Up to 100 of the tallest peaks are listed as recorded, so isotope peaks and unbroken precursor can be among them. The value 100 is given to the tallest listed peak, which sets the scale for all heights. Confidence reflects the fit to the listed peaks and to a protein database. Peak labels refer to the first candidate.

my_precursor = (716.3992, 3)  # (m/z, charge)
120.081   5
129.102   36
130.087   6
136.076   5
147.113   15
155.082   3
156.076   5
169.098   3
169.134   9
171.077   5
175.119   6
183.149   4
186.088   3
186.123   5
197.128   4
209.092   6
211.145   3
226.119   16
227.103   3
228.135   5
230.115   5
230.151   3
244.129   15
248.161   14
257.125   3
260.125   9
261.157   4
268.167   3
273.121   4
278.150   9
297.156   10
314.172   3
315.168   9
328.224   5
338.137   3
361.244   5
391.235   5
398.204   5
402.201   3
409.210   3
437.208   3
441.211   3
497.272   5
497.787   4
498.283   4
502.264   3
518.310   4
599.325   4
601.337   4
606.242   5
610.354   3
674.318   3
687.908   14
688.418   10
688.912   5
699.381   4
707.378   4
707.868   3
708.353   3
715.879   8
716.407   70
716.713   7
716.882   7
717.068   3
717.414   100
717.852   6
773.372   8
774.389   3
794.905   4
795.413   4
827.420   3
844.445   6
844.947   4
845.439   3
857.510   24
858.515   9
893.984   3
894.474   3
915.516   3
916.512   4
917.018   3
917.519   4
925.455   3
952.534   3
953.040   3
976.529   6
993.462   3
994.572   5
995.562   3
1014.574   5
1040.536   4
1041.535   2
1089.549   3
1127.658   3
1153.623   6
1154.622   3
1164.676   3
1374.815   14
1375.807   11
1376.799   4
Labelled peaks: 129.10 (y_1-H2O); 130.09 (y_1-NH3); 147.11 (y_1); 169.13 (internal-VP-CO); 183.15 (internal-PL-CO); 186.09 (internal-GQ); 197.13 (internal-VP); 211.15 (internal-PL); 226.12 (b_2-H2O); 227.10 (b_2-NH3); 230.12 (b_5²⁺); 230.15 (y_2-H2O); 244.13 (b_2); 248.16 (y_2); 268.17 (internal-PLG); 273.12 (internal-SGQ); 297.16 (b_3-H2O); 315.17 (b_3); 361.24 (y_3); 398.20 (internal-PSNV); 402.20 (b_4); 441.21 (b_5-H2O); 497.27 (internal-PSNVV); 497.79 (y_9²⁺); 498.28 (y_9²⁺ M+1); 518.31 (internal-PLGIH); 610.35 (internal-PSNVVI); 674.32 (b_7); 687.91 (y_13²⁺); 773.37 (b_8); 794.91 (b_16²⁺); 795.41 (b_16²⁺ M+1); 844.45 (b_17²⁺); 844.95 (b_17²⁺ M+1); 857.51 (y_8); 858.52 (y_8 M+1); 893.98 (b_18²⁺); 952.53 (y_19²⁺); 953.04 (y_19²⁺ M+1); 994.57 (y_9); 1040.54 (b_11); 1041.54 (b_11 M+1); 1153.62 (b_12); 1154.62 (b_12 M+1); 1164.68 (y_11); 1374.82 (y_13); 1375.81 (y_13 M+1); 1376.80 (y_13 M+2)
Interpretation: DKASGQSVPLGIHPSNVVITK - 0.99
Formula: C94H159N27O30
Monoisotopic mass: 2146.1746 Da
Error: +0.5 ppm
Bond coverage: 15 of 20
From protein: 60S ribosomal protein L26A (RPL26A, A0ABP0D6P0)
Measured neutral mass: 2146.176 Da
Residues whose order the peaks leave open: D1-K2, Q6-S7, P9-L10, P14-N16

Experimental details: Sample source (organism): Sporothrix sp. For digestion, trypsin was used. MS2 spectra: HCD, acquired on Orbitrap Exploris 480.